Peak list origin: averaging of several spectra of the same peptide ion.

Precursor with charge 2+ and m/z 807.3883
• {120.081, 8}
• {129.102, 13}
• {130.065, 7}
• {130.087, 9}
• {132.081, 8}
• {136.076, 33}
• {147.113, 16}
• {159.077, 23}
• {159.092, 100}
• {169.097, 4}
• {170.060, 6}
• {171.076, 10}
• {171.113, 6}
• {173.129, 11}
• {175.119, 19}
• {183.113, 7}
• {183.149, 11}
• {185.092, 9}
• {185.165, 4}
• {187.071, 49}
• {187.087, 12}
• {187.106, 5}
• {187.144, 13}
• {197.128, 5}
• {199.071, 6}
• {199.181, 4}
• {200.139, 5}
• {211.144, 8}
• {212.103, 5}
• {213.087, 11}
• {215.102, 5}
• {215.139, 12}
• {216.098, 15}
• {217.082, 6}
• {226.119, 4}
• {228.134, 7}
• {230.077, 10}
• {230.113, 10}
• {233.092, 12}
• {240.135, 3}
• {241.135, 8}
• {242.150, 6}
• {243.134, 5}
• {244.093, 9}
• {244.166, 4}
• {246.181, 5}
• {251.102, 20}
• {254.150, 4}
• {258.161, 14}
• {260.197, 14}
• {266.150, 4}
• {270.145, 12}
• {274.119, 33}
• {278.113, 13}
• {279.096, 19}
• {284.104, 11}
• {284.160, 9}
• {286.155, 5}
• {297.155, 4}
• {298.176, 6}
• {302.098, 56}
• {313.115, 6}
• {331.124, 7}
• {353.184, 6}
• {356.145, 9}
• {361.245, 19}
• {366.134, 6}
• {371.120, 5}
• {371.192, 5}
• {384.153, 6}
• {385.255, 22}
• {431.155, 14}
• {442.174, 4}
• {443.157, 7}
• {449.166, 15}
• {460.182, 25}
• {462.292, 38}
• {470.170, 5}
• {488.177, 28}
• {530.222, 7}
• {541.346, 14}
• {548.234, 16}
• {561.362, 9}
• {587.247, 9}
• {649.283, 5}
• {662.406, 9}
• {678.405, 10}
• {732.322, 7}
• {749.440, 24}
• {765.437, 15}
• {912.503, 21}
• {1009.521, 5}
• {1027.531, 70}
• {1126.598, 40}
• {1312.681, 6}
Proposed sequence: DADWVDYSTVTTLK (0.99)
Mods: none; Chemical formula: C72H108N16O26; Monoisotopic mass: 1612.7621 Da; Intensity explained: 58%
Peak identities:
mz,ion
129.10,y_1-H2O
130.09,y_1-NH3
136.08,immonium Y
147.11,y_1
159.08,a_2
159.09,immonium W
187.07,b_2
187.11,internal VD-CO
187.14,internal TL-CO
197.13,internal TL-H2O
215.10,internal VD
215.14,internal TL
233.09,internal YS-H2O
251.10,internal YS
258.16,internal WV-CO
260.20,y_2
279.10,internal DY
286.16,internal WV
302.10,b_3
361.25,y_3
366.13,internal DYS
460.18,a_4
462.29,y_4
470.17,b_4-H2O
488.18,b_4
561.36,y_5
587.25,b_5
662.41,y_6
749.44,y_7
912.50,y_8
1009.52,y_9-H2O
1027.53,y_9
1126.60,y_10
1312.68,y_11

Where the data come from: Origin (species): Escherichia coli. MS2 fragmentation method: HCD.